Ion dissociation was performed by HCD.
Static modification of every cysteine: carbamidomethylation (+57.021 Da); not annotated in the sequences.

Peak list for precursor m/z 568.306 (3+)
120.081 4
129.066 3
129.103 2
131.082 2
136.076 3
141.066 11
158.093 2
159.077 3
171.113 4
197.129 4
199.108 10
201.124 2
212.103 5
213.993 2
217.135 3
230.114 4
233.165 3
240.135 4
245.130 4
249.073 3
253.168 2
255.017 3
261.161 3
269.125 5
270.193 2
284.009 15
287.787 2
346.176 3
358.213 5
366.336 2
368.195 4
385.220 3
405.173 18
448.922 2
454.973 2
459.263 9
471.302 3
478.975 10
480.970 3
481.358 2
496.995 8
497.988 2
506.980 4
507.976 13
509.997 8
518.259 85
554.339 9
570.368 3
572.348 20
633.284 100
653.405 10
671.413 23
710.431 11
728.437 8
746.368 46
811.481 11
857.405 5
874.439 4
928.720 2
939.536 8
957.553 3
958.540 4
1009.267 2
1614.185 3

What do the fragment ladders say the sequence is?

Taking the precursor at m/z 568.306 with its charge of 3+, we get a neutral mass of 1701.896 Da.

Stepping through the y ions from the C-terminus, beginning from water plus a proton (19.018):
y2 249.073: +230.055 = a mass that would fit D + D
y3 405.173: +156.100 = R
y4 518.259: +113.086 = L/I
y5 633.284: +115.025 = D
y6 746.368: +113.084 = L/I
y7 874.439: +128.071 = Q
The whole peptide (MH+) lies 828.46 above the last y ion, matching residues not identified by this step

In the b series, reading runs from the N-terminus and begins at a proton (1.007):
b2 199.108: +198.101 = a gap that could be P + T
b3 346.176: +147.068 = F
b4 459.263: +113.087 = L/I
b5 572.348: +113.085 = L/I
b6 671.413: +99.065 = V
b7 728.437: +57.024 = G
b9 957.553: +229.116 = a gap that could be Q + T

The complement of y 874.439 lies 101.03 from b 728.437: T

Putting the steps together: <198.101>FLLVGTQLDLR<230.055>. This is not a full sequence. L is written for L/I.

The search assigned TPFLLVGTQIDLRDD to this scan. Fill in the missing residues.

Gap 198.101 -> TP (198.100)
Gap 230.055 -> DD (230.054)
Calculated mass 1701.894 Da; observed 1701.896 Da.

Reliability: very strong, 99%
Ion assignments: 633.284 is y5, 518.259 is y4, 746.368 is y6, 671.413 is b6, 572.348 is b5, 405.173 is y3, 141.066 is int. GT-H2O, 710.431 is b7-H2O, 811.481 is b8-H2O, 199.108 is b2, 653.405 is b6-H2O, 554.339 is b5-H2O, 459.263 is b4, 939.536 is b9-H2O, 728.437 is b7, 212.103 is int. TQ-H2O, 358.213 is int. PFL, 857.405 is y7-NH3, 171.113 is a2, 230.114 is int. TQ, 874.439 is y7, 120.081 is F immonium, 245.130 is int. PF, 249.073 is y2, 346.176 is b3, 957.553 is b9, 217.135 is int. PF-CO, 570.368 is int. PFLLV, 471.302 is int. PFLL, 159.077 is int. GT, 261.161 is int. FL, 385.220 is int. DLR, 233.165 is int. FL-CO, 131.082 is int. GT-CO, 270.193 is int. LR